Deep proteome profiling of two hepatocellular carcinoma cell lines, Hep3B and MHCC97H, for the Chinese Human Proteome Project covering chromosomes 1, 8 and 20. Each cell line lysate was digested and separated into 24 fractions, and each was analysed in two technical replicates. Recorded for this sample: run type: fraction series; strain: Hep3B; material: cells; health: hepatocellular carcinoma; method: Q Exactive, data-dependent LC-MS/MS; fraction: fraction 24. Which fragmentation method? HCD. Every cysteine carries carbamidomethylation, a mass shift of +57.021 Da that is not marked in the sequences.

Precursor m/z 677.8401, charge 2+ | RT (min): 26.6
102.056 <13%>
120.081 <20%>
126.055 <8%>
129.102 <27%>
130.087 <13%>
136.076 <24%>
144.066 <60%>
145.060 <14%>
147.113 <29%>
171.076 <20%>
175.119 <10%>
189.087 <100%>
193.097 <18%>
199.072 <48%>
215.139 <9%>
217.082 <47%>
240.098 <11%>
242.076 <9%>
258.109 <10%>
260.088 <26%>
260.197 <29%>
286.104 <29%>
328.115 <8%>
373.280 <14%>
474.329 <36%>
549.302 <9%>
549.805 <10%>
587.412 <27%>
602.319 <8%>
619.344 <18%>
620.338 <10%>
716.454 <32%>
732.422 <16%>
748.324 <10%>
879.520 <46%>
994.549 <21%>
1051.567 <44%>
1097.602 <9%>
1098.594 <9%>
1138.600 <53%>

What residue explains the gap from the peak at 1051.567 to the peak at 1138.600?
Difference 87.033, in line with serine (S) (residue mass 87.032).

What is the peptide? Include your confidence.
- DTSGDYEITLLK, probability 0.99

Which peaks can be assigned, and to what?
imm(E) (102.06) | y1-H2O (129.10) | y1-NH3 (130.09) | imm(Y) (136.08) | int SG (145.06) | y1 (147.11) | a2 (189.09) | b2-H2O (199.07) | int IT (215.14) | b2 (217.08) | int SGD-H2O (242.08) | int SGD (260.09) | y2 (260.20) | b3-H2O (286.10) | y3 (373.28) | y4 (474.33) | y5 (587.41) | y6 (716.45) | y7 (879.52) | y8 (994.55) | y9 (1051.57) | y10 (1138.60)